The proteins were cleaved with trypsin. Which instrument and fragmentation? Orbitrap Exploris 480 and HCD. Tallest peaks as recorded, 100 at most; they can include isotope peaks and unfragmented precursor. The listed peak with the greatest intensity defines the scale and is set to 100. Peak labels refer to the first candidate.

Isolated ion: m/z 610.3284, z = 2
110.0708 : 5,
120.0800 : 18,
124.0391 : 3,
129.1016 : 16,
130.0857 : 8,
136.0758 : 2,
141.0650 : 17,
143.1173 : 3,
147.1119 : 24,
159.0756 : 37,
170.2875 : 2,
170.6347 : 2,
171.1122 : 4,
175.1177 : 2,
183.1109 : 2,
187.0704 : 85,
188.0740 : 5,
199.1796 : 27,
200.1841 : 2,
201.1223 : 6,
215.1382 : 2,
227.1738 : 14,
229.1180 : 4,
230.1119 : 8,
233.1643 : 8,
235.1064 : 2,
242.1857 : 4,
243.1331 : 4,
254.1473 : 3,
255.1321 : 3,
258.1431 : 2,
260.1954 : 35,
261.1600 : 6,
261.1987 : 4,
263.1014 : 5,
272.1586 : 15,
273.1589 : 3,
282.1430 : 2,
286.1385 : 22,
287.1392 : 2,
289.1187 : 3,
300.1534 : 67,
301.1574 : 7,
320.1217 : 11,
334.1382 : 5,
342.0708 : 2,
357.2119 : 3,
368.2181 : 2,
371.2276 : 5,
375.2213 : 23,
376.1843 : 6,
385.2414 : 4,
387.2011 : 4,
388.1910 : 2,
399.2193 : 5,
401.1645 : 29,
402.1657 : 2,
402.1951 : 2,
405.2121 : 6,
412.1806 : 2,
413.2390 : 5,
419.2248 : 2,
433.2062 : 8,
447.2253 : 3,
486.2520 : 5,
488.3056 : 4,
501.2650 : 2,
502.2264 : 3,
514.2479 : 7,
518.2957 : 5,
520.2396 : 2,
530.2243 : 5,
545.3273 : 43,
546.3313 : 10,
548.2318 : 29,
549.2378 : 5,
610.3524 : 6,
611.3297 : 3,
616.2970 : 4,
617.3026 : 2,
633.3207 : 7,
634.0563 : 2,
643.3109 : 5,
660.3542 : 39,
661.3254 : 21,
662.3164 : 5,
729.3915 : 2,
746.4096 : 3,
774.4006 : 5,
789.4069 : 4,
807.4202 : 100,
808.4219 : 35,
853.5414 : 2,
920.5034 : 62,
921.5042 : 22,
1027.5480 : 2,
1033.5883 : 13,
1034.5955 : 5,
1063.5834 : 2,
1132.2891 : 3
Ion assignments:
807.42,y7
187.07,b2
300.15,b3
920.50,y8
545.33,y5
660.35,y6
159.08,a2
808.42,y7 M+1
260.20,y2
401.16,DGLD internal
199.18,IL-CO internal
147.11,y1
375.22,y3
921.50,y8 M+1
286.14,DGL internal
120.08,imm(F)
129.10,y1-H2O
272.16,a3
227.17,IL internal
1033.59,y9
320.12,FDG internal
546.33,y5 M+1
130.09,y1-NH3
233.16,LF-CO internal
433.21,LFDG internal
301.16,b3 M+1
376.18,LFD internal
201.12,LD-CO internal
261.16,LF internal
263.10,FD internal
188.07,b2 M+1
399.22,GLDI internal
413.24,b4
1034.60,y9 M+1
789.41,y7-H2O
242.19,y2-H2O
171.11,GL internal
385.24,a4
243.13,EI internal
488.31,y4
261.20,y2 M+1
229.12,LD internal
273.16,a3 M+1
143.12,GL-CO internal
357.21,y3-H2O
215.14,EI-CO internal
235.11,FD-CO internal
282.14,b3-H2O
402.17,DGLD internal M+1
287.14,DGL internal M+1
200.18,IL-CO internal M+1
Leading candidate: GEILFDGLDIK [99%]
Molecular formula: C56H90N12O18 | Theoretical neutral mass: 1218.6496 Da | Matched intensity: 80% | Cleavages seen: 9 of 10 | Measured neutral mass: 1218.642 Da